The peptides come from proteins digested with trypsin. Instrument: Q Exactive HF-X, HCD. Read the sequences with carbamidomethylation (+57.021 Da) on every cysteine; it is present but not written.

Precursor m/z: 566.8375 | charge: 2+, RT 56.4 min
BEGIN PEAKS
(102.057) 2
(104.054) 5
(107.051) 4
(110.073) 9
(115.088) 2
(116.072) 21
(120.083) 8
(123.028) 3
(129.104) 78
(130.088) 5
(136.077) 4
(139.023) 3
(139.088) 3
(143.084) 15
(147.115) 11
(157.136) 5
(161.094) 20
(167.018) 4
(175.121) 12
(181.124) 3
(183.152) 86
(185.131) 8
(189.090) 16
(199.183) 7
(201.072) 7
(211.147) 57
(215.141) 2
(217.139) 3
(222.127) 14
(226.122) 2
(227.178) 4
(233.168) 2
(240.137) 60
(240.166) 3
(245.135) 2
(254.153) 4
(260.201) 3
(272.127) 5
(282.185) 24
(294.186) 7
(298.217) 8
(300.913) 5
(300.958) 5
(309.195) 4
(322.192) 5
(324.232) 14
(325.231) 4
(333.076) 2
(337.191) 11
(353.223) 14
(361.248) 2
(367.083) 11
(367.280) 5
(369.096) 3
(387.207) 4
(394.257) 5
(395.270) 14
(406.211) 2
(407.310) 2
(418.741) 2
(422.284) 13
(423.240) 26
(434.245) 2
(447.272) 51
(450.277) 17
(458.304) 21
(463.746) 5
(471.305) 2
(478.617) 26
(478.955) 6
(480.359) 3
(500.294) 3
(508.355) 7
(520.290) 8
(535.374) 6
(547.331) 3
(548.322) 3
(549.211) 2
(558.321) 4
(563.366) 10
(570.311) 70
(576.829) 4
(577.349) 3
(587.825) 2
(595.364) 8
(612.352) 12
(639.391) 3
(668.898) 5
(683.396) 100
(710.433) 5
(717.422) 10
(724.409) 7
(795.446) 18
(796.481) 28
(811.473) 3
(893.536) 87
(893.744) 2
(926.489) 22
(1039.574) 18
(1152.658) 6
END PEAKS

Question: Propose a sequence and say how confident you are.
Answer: [-17.0265]-QKPILFTFR (99%)

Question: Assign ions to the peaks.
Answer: [(175.121, "y1"), (322.192, "y2"), (423.240, "y3"), (570.311, "y4"), (683.396, "y5"), (796.481, "y6"), (893.536, "y7"), (447.272, "y7²⁺"), (240.137, "b2"), (337.191, "b3"), (450.277, "b4"), (563.366, "b5"), (282.185, "b5²⁺"), (710.433, "b6"), (406.211, "y3-NH3"), (222.127, "b2-H2O"), (309.195, "a3"), (422.284, "a4"), (558.321, "precursor-NH3²⁺"), (183.152, "internal PI-CO"), (199.183, "internal IL-CO"), (211.147, "internal PI"), (227.178, "internal IL"), (324.232, "internal PIL"), (471.305, "internal PILF"), (120.083, "imm. F")]

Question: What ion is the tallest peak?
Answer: At m/z 683.396: y5, corresponding to the last 5 residues (LFTFR), charge 1+.

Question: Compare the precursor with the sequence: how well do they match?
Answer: From the calculated m/z, 566.8293, an error of +14.5 ppm follows.

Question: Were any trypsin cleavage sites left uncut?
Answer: There are none.

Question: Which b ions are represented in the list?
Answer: b2, b3, b4, b5 and b6.